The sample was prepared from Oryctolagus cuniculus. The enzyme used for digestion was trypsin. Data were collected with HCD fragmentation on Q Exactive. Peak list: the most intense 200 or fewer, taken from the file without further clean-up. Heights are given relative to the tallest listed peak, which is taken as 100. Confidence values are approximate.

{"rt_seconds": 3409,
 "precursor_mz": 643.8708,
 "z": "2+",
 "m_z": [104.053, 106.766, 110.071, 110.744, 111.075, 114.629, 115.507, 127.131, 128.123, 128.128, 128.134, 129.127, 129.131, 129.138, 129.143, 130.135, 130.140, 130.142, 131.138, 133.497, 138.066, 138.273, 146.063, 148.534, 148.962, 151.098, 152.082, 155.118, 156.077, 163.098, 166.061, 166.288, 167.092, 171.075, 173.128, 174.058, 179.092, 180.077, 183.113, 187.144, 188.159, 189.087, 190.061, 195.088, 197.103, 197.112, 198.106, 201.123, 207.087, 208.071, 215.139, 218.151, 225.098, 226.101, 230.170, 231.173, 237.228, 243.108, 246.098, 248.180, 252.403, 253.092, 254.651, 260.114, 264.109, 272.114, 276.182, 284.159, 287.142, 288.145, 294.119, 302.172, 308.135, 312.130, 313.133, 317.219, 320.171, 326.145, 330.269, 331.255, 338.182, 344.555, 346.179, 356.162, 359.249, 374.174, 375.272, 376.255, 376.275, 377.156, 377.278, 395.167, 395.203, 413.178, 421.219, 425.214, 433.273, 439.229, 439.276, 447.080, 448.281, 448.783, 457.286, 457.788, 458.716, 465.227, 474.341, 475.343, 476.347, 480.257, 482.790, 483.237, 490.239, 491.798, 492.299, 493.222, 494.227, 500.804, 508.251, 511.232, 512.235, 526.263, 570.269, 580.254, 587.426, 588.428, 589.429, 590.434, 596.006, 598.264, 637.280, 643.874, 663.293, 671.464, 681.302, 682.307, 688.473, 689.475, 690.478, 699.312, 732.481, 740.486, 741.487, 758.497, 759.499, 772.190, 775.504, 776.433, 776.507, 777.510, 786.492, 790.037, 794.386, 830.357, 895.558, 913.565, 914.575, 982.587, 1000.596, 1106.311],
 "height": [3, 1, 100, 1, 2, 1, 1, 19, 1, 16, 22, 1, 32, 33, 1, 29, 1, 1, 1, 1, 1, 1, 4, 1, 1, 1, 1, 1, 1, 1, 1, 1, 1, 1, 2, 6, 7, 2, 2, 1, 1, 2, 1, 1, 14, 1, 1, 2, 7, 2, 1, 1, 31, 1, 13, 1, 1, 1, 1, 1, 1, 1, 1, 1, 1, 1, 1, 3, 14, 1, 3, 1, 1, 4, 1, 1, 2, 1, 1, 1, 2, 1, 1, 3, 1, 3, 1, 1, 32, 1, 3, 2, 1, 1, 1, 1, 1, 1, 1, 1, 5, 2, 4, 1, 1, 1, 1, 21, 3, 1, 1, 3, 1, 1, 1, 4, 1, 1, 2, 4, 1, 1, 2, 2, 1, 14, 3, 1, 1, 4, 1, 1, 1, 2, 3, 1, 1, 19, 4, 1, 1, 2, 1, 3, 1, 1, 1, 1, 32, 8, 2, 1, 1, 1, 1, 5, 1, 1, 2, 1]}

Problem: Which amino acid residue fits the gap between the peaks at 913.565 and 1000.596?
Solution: The spacing of 87.031 matches serine (S), whose residue mass is 87.032.

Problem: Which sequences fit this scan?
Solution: {"(+42.01)-MLSHSTLVK(+229.16)": "99%"}

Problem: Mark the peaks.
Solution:
m/z 104.053: immonium M
m/z 110.071: immonium H
m/z 111.075: immonium H isotope
m/z 127.131: reporter ion
m/z 128.123: reporter ion
m/z 128.128: reporter ion
m/z 128.134: reporter ion
m/z 129.127: reporter ion
m/z 129.131: reporter ion
m/z 129.138: reporter ion
m/z 129.143: reporter ion
m/z 130.135: reporter ion
m/z 130.140: reporter ion
m/z 130.142: reporter ion
m/z 131.138: reporter ion
m/z 146.063: a1
m/z 171.075: int. ST-H2O
m/z 173.128: int. LS-CO
m/z 174.058: b1
m/z 183.113: int. LS-H2O
m/z 187.144: int. TL-CO
m/z 189.087: int. ST
m/z 197.103: int. SH-CO
m/z 198.106: int. SH-CO isotope
m/z 201.123: int. LS
m/z 207.087: int. SH-H2O
m/z 215.139: int. TL
m/z 225.098: int. SH
m/z 226.101: int. SH isotope
m/z 230.170: intact tag
m/z 231.173: intact tag isotope
m/z 284.159: int. STL-H2O
m/z 287.142: b2
m/z 288.145: b2 isotope
m/z 294.119: int. SHS-H2O
m/z 302.172: int. STL
m/z 308.135: int. HST-H2O
m/z 312.130: int. SHS
m/z 313.133: int. SHS isotope
m/z 320.171: int. LSH-H2O
m/z 326.145: int. HST
m/z 338.182: int. LSH
m/z 346.179: a3
m/z 356.162: b3-H2O
m/z 359.249: y1-NH3
m/z 374.174: b3
m/z 376.275: y1
m/z 377.278: y1 isotope
m/z 413.178: int. SHST
m/z 425.214: int. LSHS
m/z 439.229: int. HSTL
m/z 448.281: y6-H2O(2+)
m/z 448.783: y6-H2O(2+) isotope
m/z 457.286: y6(2+)
m/z 457.788: y6(2+) isotope
m/z 475.343: y2
m/z 476.347: y2 isotope
m/z 483.237: a4
m/z 491.798: y7-H2O(2+)
m/z 492.299: y7-H2O(2+) isotope
m/z 493.222: b4-H2O
m/z 494.227: b4-H2O isotope
m/z 500.804: y7(2+)
m/z 511.232: b4
m/z 512.235: b4 isotope
m/z 570.269: a5
m/z 580.254: b5-H2O
m/z 588.428: y3
m/z 589.429: y3 isotope
m/z 590.434: y3 2nd isotope
m/z 598.264: b5
m/z 643.874: p(2+)
m/z 671.464: y4-H2O
m/z 681.302: b6-H2O
m/z 682.307: b6-H2O isotope
m/z 689.475: y4
m/z 690.478: y4 isotope
m/z 699.312: b6
m/z 758.497: y5-H2O
m/z 759.499: y5-H2O isotope
m/z 776.507: y5
m/z 777.510: y5 isotope
m/z 794.386: b7-H2O
m/z 895.558: y6-H2O
m/z 913.565: y6
m/z 914.575: y6 isotope
m/z 982.587: y7-H2O
m/z 1000.596: y7

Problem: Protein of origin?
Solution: Myozenin 2 (MYOZ2, A0A5F9C8L8), residues 8 to 16.